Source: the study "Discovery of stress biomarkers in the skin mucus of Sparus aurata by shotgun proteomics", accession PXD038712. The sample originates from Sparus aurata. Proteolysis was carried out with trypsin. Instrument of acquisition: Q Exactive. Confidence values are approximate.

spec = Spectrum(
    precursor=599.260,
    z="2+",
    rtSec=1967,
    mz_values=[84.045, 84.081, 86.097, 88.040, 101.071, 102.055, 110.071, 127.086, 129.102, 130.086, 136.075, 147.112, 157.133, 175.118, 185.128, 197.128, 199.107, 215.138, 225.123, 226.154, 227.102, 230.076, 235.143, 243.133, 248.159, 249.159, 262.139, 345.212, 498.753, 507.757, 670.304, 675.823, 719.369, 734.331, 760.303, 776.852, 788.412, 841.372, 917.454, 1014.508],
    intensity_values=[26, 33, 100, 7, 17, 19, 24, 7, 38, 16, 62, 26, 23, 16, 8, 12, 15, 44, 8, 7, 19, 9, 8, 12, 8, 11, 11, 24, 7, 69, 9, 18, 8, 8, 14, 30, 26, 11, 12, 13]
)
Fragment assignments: {"86.097": "Imm-L/I", "129.102": "y1-H2O", "84.081": "Imm-K-NH3", "147.112": "y1", "84.045": "Imm-E-H2O", "102.055": "Imm-E", "130.086": "y1-NH3", "88.040": "Imm-D"}
Call: M[Oxidation]SLIEEDGC[Carbamidomethyl]K (prob. 60%)
Neutral mass: 1196.505 Da